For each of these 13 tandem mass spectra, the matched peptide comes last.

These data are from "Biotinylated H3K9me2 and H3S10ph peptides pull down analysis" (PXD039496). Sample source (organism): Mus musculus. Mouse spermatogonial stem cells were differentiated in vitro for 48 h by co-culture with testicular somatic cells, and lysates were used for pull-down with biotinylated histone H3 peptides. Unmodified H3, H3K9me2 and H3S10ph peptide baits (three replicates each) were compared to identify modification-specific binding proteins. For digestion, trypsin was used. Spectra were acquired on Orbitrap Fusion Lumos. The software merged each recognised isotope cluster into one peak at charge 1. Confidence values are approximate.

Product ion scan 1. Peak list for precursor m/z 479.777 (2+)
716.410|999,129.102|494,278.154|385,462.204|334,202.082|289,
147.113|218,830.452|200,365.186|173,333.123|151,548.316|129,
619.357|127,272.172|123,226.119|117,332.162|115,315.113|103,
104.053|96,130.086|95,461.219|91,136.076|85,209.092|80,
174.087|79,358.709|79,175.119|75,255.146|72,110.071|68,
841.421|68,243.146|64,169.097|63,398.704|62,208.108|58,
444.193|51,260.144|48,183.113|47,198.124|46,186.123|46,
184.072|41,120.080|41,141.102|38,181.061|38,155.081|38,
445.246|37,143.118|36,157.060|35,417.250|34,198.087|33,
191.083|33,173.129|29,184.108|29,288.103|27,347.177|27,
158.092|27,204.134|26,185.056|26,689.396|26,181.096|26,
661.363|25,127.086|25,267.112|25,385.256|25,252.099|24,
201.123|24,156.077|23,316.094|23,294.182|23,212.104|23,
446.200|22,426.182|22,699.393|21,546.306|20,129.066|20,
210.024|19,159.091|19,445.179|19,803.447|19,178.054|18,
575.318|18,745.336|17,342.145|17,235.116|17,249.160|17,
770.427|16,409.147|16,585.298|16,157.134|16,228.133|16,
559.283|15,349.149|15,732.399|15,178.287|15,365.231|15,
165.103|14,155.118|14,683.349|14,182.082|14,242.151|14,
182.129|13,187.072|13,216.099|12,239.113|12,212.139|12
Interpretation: KNPAYIPR (confidence 99%)
Elemental formula: C44H71N13O11 | Bonds covered: 7 of 7
Annotation: 136.076 = imm(Y), 158.092 = y1-NH3, 175.119 = y1, 226.119 = b2-NH3, 243.146 = b2, 255.146 = y2-NH3, 272.172 = y2, 332.162 = int PAY, 358.709 = y6++, 385.256 = y3, 445.246 = int PAYI, 548.316 = y4, 619.357 = y5, 716.410 = y6, 830.452 = y7

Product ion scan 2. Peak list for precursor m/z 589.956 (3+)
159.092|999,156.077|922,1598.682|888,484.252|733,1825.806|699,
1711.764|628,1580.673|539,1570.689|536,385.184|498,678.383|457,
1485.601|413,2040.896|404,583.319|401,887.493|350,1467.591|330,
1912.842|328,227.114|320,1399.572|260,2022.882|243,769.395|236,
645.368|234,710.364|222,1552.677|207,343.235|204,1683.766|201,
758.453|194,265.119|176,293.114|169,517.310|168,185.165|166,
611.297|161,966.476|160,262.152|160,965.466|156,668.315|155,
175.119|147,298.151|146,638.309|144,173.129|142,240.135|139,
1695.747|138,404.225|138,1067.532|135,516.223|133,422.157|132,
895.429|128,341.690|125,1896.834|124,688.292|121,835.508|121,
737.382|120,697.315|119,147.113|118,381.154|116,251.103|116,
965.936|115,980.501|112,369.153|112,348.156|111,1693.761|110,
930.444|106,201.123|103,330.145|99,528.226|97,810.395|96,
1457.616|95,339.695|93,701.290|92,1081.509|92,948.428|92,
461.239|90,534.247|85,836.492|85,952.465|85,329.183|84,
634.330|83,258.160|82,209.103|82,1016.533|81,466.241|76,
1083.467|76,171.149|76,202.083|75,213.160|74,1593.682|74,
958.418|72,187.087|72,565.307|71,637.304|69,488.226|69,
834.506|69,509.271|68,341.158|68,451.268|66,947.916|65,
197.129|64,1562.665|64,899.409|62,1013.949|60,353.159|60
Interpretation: SLLHC[Carbamidomethyl]VYGC[Carbamidomethyl]PSYIAK (confidence 90%)
Elemental formula: C79H122N20O22S2 | Bonds covered: 8 of 14
Annotation: 147.113 = y1, 173.129 = a2, 201.123 = b2, 339.695 = y6++, 451.268 = b4, 611.297 = b5, 678.383 = y6, 710.364 = b6, 895.429 = y8, 930.444 = b8

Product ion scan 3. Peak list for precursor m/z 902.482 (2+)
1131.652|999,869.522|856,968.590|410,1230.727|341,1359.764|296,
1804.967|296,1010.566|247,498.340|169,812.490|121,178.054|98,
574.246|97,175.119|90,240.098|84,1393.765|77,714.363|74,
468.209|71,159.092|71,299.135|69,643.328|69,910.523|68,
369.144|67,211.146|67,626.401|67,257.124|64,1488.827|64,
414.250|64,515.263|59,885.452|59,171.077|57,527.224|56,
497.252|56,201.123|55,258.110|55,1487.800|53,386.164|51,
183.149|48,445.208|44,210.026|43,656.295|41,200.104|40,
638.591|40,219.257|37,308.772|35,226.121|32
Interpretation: STQQEVYVGSVQPILR (confidence 99%)
Elemental formula: C79H130N22O26 | Bonds covered: 8 of 15
Annotation: 171.077 = b2-H2O, 175.119 = y1, 183.149 = int PI-CO, 211.146 = int PI, 226.121 = int QP, 240.098 = int QE-H2O, 257.124 = int QQ, 258.110 = int QE, 299.135 = b3-H2O, 386.164 = int QQE, 445.208 = b4, 498.340 = y4, 574.246 = b5, 626.401 = y5, 656.295 = b6-NH3, 869.522 = y8, 968.590 = y9, 1131.652 = y10, 1230.727 = y11, 1359.764 = y12

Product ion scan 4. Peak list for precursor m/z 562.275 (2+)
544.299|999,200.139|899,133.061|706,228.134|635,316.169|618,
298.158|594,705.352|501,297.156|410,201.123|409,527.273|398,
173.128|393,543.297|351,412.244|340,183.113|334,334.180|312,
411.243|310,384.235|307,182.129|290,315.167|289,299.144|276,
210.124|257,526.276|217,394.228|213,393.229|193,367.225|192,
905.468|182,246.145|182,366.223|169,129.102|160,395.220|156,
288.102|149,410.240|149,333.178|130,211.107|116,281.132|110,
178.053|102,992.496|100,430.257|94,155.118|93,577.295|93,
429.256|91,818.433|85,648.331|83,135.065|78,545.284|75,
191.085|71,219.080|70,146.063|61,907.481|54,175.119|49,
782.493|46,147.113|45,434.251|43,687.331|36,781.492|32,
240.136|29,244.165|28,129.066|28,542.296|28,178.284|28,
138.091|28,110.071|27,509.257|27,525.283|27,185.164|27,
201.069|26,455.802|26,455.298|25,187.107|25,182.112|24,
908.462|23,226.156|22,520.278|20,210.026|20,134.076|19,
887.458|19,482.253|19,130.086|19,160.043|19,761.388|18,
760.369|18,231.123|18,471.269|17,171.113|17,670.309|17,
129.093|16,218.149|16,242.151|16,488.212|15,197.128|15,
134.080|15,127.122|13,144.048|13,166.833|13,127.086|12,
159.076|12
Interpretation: MSSLGAGTNSAK (confidence 90%)
Elemental formula: C44H78N14O18S | Bonds covered: 9 of 11
Annotation: 129.102 = y1-H2O, 130.086 = y1-NH3, 147.113 = y1, 191.085 = a2, 200.139 = y2-H2O, 201.069 = b2-H2O, 201.123 = y2-NH3, 218.149 = y2, 219.080 = b2, 288.102 = b3-H2O, 520.278 = y5, 577.295 = y6, 648.331 = y7, 705.352 = y8, 818.433 = y9, 887.458 = y10-H2O, 905.468 = y10, 992.496 = y11

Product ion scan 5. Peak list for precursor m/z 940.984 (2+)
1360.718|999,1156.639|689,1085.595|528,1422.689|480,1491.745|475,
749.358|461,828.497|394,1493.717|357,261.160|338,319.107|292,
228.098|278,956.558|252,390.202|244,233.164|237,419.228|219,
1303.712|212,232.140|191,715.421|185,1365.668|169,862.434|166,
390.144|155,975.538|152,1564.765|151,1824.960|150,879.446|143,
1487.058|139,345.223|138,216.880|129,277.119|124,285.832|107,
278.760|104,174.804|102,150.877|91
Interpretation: LFEMGFAEQLQEIIGR (confidence 99%)
Elemental formula: C85H133N21O25S | Bonds covered: 11 of 15
Annotation: 232.140 = y2, 233.164 = a2, 261.160 = b2, 277.119 = int FE, 345.223 = y3, 390.202 = b3, 715.421 = y6, 828.497 = y7, 956.558 = y8, 1085.595 = y9, 1156.639 = y10, 1303.712 = y11, 1360.718 = y12, 1491.745 = y13

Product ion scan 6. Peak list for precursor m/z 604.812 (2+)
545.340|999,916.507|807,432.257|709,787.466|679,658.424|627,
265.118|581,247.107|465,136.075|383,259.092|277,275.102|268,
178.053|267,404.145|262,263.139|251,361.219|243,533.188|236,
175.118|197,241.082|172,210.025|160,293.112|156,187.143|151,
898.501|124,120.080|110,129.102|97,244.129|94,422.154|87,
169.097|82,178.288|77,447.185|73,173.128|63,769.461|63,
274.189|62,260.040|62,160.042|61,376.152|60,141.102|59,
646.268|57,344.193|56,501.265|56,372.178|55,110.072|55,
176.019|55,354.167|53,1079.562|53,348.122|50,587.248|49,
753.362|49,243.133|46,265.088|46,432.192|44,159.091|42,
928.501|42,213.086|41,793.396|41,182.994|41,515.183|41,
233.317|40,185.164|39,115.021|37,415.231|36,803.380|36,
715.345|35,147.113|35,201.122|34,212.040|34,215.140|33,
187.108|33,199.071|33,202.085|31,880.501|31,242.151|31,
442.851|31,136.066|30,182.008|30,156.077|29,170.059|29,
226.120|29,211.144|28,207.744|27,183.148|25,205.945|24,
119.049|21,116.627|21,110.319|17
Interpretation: EYEELLASVR (confidence 99%)
Elemental formula: C53H85N13O19 | Bonds covered: 9 of 9
Annotation: 136.075 = imm(Y), 169.097 = int SV-H2O, 175.118 = y1, 187.108 = int SV, 215.140 = int EL-CO, 241.082 = int EE-H2O, 243.133 = int EL, 259.092 = int EE, 265.118 = a2, 274.189 = y2, 275.102 = b2-H2O, 293.112 = b2, 344.193 = y3-NH3, 354.167 = int EEL-H2O, 361.219 = y3, 372.178 = int EEL, 404.145 = b3-H2O, 415.231 = y4-NH3, 422.154 = b3, 432.257 = y4, 533.188 = b4-H2O, 545.340 = y5, 646.268 = b5-H2O, 658.424 = y6, 769.461 = y7-H2O, 787.466 = y7, 898.501 = y8-H2O, 916.507 = y8, 1079.562 = y9

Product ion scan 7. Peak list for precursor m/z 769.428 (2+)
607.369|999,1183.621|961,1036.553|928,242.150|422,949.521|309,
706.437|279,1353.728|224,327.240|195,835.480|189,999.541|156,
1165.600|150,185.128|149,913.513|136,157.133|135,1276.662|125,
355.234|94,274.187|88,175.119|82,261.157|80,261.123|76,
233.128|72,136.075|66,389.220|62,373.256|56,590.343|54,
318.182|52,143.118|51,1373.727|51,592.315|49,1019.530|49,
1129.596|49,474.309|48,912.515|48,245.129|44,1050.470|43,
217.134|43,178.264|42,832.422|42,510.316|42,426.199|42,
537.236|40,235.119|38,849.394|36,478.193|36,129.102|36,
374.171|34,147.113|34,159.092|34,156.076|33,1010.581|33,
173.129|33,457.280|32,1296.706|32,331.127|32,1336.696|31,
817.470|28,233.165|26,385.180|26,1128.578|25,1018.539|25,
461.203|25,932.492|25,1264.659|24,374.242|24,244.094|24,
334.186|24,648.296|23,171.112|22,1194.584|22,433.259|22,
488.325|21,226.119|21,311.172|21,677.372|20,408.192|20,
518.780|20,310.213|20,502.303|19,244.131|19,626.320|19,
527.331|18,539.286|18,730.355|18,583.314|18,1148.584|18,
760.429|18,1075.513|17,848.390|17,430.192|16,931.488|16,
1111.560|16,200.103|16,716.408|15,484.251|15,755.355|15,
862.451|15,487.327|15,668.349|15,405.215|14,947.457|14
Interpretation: ALGLFSNEVPHVVR (confidence 99%)
Elemental formula: C70H112N20O19 | Bonds covered: 12 of 13
Annotation: 143.118 = int LG-CO, 157.133 = a2, 171.112 = int LG, 175.119 = y1, 185.128 = b2, 235.119 = int PH, 242.150 = b3, 244.094 = int NE, 274.187 = y2, 318.182 = int GLF, 327.240 = a4, 331.127 = int SNE, 334.186 = int VPH, 355.234 = b4, 373.256 = y3, 405.215 = int GLFS, 430.192 = int SNEV, 433.259 = int VPHV, 474.309 = a5, 478.193 = int FSNE, 502.303 = b5, 510.316 = y4, 518.780 = y9++, 590.343 = y5-NH3, 592.315 = y10++, 607.369 = y5, 677.372 = y12++, 706.437 = y6, 760.429 = prec-H2O++, 817.470 = y7-H2O, 832.422 = b8, 835.480 = y7, 931.488 = b9, 932.492 = y8-NH3, 949.521 = y8, 1018.539 = y9-H2O, 1019.530 = y9-NH3, 1036.553 = y9, 1148.584 = b11-NH3, 1165.600 = b11, 1183.621 = y10, 1264.659 = b12, 1296.706 = y11, 1336.696 = y12-NH3, 1353.728 = y12

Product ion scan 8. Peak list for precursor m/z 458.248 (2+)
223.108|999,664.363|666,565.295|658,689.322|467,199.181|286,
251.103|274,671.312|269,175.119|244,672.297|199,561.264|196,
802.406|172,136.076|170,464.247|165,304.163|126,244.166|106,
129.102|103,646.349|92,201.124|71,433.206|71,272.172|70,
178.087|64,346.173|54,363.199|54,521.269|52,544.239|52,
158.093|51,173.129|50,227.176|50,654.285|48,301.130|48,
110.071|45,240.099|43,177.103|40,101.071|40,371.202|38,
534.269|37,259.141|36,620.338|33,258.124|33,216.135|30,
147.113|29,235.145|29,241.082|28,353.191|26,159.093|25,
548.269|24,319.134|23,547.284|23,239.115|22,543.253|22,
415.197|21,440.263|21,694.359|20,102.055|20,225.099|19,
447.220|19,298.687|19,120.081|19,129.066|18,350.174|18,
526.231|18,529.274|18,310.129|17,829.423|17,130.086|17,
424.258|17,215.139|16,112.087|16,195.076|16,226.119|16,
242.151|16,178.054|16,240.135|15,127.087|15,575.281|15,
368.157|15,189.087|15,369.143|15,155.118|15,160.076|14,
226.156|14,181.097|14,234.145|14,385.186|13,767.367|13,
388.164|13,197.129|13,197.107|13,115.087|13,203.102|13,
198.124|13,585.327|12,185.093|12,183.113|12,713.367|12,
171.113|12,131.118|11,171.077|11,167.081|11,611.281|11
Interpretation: LLQQEER (confidence 99%)
Elemental formula: C38H66N12O14 | Bonds covered: 6 of 6
Annotation: 101.071 = imm(Q), 102.055 = imm(E), 112.087 = imm(R-NH3), 158.093 = y1-NH3, 175.119 = y1, 199.181 = a2, 227.176 = b2, 304.163 = y2, 415.197 = y3-H2O, 433.206 = y3, 543.253 = y4-H2O, 544.239 = y4-NH3, 561.264 = y4, 671.312 = y5-H2O, 672.297 = y5-NH3, 689.322 = y5, 802.406 = y6

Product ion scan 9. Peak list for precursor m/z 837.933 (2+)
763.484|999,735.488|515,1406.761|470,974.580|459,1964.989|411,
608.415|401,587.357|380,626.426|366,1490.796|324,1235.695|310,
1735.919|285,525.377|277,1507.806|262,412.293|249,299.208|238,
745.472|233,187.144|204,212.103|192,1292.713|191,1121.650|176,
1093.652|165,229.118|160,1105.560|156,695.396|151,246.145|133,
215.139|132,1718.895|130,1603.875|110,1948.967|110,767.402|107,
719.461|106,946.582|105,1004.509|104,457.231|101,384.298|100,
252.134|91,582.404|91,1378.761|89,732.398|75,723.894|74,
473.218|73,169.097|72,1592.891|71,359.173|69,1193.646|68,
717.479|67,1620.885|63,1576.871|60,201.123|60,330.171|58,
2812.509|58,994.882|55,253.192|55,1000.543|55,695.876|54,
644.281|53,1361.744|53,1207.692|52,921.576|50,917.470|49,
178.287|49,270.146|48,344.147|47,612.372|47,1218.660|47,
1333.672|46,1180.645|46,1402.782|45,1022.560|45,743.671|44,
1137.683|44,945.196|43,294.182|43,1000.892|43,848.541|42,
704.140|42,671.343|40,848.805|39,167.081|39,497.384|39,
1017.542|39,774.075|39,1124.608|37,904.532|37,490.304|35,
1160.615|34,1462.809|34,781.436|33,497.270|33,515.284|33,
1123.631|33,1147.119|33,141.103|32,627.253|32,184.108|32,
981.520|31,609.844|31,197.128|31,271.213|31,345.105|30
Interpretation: LDLDLTSDSQPPVFK (confidence 90%)
Elemental formula: C75H119N17O26 | Bonds covered: 9 of 14
Annotation: 201.123 = a2, 229.118 = b2, 294.182 = y2, 457.231 = b4, 490.304 = y4, 587.357 = y5, 917.470 = y8, 1004.509 = y9, 1105.560 = y10, 1218.660 = y11, 1333.672 = y12

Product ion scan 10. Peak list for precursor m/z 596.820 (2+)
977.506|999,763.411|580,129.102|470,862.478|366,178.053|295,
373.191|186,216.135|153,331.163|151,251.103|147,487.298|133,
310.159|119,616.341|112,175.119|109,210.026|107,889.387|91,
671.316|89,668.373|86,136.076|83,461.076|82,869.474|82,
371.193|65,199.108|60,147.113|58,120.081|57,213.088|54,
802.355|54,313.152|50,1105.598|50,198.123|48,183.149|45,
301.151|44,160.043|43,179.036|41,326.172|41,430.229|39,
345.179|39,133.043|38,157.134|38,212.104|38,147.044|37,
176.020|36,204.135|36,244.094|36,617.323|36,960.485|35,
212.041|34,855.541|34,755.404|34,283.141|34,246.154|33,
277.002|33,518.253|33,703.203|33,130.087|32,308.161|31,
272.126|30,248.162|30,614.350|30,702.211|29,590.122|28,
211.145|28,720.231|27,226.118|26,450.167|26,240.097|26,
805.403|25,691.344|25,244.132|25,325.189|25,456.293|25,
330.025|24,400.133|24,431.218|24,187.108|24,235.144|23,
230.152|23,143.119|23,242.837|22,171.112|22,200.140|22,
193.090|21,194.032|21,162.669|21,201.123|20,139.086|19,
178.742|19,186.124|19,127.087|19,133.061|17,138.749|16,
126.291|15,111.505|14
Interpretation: SKDVFEQLAR (confidence 99%)
Elemental formula: C52H85N15O17 | Bonds covered: 8 of 9
Annotation: 120.081 = imm(F), 175.119 = y1, 198.123 = b2-H2O, 199.108 = b2-NH3, 216.135 = b2, 244.132 = int KD, 246.154 = y2, 313.152 = b3-H2O, 331.163 = b3, 371.193 = int EQL, 430.229 = b4, 487.298 = y4, 616.341 = y5, 763.411 = y6, 862.478 = y7, 960.485 = y8-NH3, 977.506 = y8, 1105.598 = y9

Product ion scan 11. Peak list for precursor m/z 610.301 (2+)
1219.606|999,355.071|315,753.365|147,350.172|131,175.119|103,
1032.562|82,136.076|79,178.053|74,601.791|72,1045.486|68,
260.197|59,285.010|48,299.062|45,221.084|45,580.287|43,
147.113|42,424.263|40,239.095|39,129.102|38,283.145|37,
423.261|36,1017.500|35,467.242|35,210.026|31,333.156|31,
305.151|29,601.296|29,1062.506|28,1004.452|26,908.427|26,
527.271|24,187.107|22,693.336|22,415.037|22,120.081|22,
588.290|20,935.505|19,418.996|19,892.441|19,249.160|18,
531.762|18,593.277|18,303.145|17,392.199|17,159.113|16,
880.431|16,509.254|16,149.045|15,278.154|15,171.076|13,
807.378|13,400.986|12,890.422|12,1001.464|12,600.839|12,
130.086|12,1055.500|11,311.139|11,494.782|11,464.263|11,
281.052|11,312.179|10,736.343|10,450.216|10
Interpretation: FYRPENTHR (confidence 99%)
Elemental formula: C54H78N18O15 | Bonds covered: 6 of 8
Annotation: 120.081 = imm(F), 136.076 = imm(Y), 175.119 = y1, 283.145 = a2, 311.139 = b2, 312.179 = y2, 450.216 = b3-NH3, 467.242 = b3, 509.254 = y4-H2O, 527.271 = y4, 601.296 = prec-H2O++, 601.791 = prec-NH3++, 693.336 = b5, 736.343 = y6-NH3, 753.365 = y6, 807.378 = b6, 880.431 = a7, 890.422 = b7-H2O, 892.441 = y7-NH3, 908.427 = b7, 1045.486 = b8, 1055.500 = y8-NH3

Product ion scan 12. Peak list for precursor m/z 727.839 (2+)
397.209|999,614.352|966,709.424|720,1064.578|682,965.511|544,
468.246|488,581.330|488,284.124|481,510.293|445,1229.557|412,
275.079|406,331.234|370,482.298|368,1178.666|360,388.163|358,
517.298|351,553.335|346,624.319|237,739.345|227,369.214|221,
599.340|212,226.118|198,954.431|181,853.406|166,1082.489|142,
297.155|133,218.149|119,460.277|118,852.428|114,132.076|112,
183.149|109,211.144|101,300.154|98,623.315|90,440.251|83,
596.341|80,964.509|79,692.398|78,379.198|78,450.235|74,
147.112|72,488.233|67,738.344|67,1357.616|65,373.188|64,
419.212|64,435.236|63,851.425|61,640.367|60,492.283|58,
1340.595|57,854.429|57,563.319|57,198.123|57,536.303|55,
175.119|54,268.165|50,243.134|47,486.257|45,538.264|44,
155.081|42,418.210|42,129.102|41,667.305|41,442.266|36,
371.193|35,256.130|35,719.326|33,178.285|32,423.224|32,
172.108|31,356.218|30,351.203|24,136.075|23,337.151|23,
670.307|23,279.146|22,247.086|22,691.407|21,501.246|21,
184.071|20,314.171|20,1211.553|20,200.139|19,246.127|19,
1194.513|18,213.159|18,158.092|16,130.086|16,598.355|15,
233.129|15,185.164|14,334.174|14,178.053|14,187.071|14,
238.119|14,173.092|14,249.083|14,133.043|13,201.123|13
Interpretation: PQFQTWEEFSR (confidence 90%)
Elemental formula: C67H91N17O20 | Bonds covered: 7 of 10
Annotation: 158.092 = y1-NH3, 175.119 = y1, 198.123 = a2, 226.118 = b2, 373.188 = b3, 501.246 = b4, 538.264 = y4, 667.305 = y5, 670.307 = y10-H2O++, 719.326 = prec-NH3++, 954.431 = y7, 1082.489 = y8, 1211.553 = y9-H2O, 1229.557 = y9, 1340.595 = y10-NH3, 1357.616 = y10

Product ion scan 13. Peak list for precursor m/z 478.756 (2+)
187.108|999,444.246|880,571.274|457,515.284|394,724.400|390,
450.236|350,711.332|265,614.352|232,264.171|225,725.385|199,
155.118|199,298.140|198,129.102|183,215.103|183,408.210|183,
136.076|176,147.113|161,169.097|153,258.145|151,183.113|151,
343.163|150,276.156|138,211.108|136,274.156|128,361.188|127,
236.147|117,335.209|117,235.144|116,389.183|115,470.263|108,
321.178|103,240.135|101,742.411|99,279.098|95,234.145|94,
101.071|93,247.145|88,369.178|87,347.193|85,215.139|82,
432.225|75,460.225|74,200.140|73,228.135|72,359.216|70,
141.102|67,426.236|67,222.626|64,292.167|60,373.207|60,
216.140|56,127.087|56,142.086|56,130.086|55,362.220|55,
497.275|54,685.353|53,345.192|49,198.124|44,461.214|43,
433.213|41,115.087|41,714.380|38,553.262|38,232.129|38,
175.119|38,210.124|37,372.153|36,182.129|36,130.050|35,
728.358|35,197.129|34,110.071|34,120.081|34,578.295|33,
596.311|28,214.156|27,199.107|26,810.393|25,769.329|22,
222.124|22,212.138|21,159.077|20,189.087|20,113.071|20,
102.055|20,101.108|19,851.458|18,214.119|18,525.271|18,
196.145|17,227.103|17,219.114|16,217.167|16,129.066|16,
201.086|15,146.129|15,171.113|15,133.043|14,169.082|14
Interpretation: DVQVAPAEK (confidence 99%)
Elemental formula: C41H69N11O15 | Bonds covered: 7 of 8
Annotation: 101.071 = imm(Q), 101.108 = imm(K), 102.055 = imm(E), 129.102 = y1-H2O, 130.086 = y1-NH3, 141.102 = int AP-CO, 147.113 = y1, 169.097 = int AP, 171.113 = int VA, 187.108 = a2, 200.140 = int VQ-CO, 201.086 = int AE, 215.103 = b2, 222.626 = y4++, 228.135 = int VQ, 240.135 = int APA, 258.145 = y5++, 276.156 = y2, 298.140 = int PAE, 343.163 = b3, 347.193 = y3, 369.178 = int APAE, 426.236 = y4-H2O, 444.246 = y4, 497.275 = y5-H2O, 515.284 = y5, 614.352 = y6, 724.400 = y7-H2O, 725.385 = y7-NH3, 742.411 = y7, 810.393 = b8